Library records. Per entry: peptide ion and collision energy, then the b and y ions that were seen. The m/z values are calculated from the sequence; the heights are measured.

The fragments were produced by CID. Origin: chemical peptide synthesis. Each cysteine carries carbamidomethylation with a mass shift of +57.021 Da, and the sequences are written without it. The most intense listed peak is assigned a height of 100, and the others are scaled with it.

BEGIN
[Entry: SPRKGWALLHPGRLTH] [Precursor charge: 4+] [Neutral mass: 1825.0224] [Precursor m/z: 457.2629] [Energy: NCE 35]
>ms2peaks
156.077 = 6 [y(1)]
235.148 = 2 [b(4) 2+]
263.658 = 1 [y(4) 2+]
310.847 = 2 [y(8) 3+]
341.193 = 77 [b(3)]
348.542 = 3 [y(9) 3+]
356.698 = 4 [b(6) 2+]
370.208 = 2 [y(3)]
372.221 = 2 [y(10) 3+]
382.889 = 12 [b(10) 3+]
392.217 = 6 [b(7) 2+]
409.225 = 6 [y(7) 2+]
415.240 = 3 [b(11) 3+]
434.247 = 6 [y(11) 3+]
448.759 = 14 [b(8) 2+]
465.767 = 1 [y(8) 2+]
469.288 = 3 [b(4)]
486.281 = 4 [b(13) 3+]
495.953 = 2 [y(13) 3+]
505.301 = 27 [b(9) 2+]
522.309 = 11 [y(9) 2+]
523.976 = 3 [b(14) 3+]
526.310 = 5 [y(4)]
547.986 = 6 [y(14) 3+]
557.828 = 26 [y(10) 2+]
573.830 = 100 [b(10) 2+]
580.337 = 9 [y(15) 3+]
583.331 = 9 [y(5)]
650.867 = 2 [y(11) 2+]
679.378 = 2 [y(12) 2+]
680.384 = 23 [y(6)]
712.389 = 2 [b(6)]
783.426 = 1 [b(7)]
896.510 = 1 [b(8)]
1009.594 = 2 [b(9)]
END

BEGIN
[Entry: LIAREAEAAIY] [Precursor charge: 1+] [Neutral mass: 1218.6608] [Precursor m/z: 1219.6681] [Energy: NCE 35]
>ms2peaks
437.239 = 2 [y(4)]
454.314 = 12 [b(4)]
566.282 = 4 [y(5)]
583.356 = 17 [b(5)]
637.319 = 6 [y(6)]
654.393 = 15 [b(6)]
766.362 = 10 [y(7)]
783.436 = 100 [b(7)]
854.473 = 18 [b(8)]
922.463 = 10 [y(8)]
925.510 = 67 [b(9)]
993.500 = 13 [y(9)]
1038.594 = 81 [b(10)]
1106.584 = 4 [y(10)]
END

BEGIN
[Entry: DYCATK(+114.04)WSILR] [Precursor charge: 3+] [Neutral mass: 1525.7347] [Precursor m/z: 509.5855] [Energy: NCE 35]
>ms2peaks
175.119 = 3 [y(1)]
201.147 = 2 [y(3) 2+]
244.663 = 4 [y(4) 2+]
279.098 = 20 [b(2)]
288.203 = 19 [y(2)]
337.703 = 24 [y(5) 2+]
401.287 = 37 [y(3)]
427.179 = 26 [b(6) 2+]
439.128 = 19 [b(3)]
458.772 = 28 [y(6) 2+]
488.319 = 89 [y(4)]
520.219 = 13 [b(7) 2+]
544.814 = 31 [y(8) 2+]
563.735 = 10 [b(8) 2+]
611.213 = 19 [b(5)]
620.277 = 7 [b(9) 2+]
624.830 = 100 [y(9) 2+]
674.398 = 66 [y(5)]
676.819 = 6 [b(10) 2+]
706.361 = 4 [y(10) 2+]
853.351 = 10 [b(6)]
1039.430 = 1 [b(7)]
END

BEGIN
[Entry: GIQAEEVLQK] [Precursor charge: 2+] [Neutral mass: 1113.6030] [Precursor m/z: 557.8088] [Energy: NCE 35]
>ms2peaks
171.113 = 5 [b(2)]
275.171 = 12 [y(2)]
299.171 = 23 [b(3)]
308.687 = 1 [y(5) 2+]
370.208 = 14 [b(4)]
373.208 = 3 [y(6) 2+]
388.255 = 24 [y(3)]
408.727 = 3 [y(7) 2+]
472.756 = 100 [y(8) 2+]
487.324 = 25 [y(4)]
499.251 = 20 [b(5)]
529.298 = 39 [y(9) 2+]
616.366 = 25 [y(5)]
628.294 = 17 [b(6)]
727.362 = 26 [b(7)]
745.409 = 36 [y(6)]
816.446 = 57 [y(7)]
840.446 = 25 [b(8)]
944.505 = 12 [y(8)]
968.505 = 30 [b(9)]
END